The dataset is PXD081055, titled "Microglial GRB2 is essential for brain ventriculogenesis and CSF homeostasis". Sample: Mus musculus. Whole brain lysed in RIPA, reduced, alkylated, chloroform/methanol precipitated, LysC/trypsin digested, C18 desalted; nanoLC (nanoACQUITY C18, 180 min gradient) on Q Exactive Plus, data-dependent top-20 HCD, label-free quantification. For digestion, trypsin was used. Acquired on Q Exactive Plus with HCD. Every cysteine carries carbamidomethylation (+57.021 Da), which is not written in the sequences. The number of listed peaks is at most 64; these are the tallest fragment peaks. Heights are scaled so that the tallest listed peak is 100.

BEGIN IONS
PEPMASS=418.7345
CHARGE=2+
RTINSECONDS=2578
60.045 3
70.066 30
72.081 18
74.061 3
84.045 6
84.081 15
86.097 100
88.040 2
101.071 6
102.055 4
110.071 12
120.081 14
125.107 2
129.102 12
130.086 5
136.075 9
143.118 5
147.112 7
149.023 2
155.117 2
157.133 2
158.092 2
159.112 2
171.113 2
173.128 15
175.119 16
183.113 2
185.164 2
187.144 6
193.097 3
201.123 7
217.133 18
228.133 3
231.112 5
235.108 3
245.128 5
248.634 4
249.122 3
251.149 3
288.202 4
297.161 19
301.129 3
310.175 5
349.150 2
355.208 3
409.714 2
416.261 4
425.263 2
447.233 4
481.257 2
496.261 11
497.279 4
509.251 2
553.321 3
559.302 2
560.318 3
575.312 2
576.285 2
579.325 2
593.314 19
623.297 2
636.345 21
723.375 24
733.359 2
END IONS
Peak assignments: 175.119 is y1 +R, 288.202 is y2 +L, 416.261 is y3 +Q, 579.325 is y4 +Y, 636.345 is y5 +G, 723.375 is y6 +S, 201.123 is b2 +LS, 158.092 is y1-NH3, 183.113 is b2-H2O, 173.128 is a2, 349.150 is GYQ internal, 60.045 is immonium S, 84.045 is immonium Q-NH3, 86.097 is immonium L/I, 101.071 is immonium Q, 136.075 is immonium Y
Peptide matches:
#1 LSGYQLR	75%
#2 LSGYQIR	20%
The I/L forms fit the peaks equally well.
Precursor neutral mass: 835.454 Da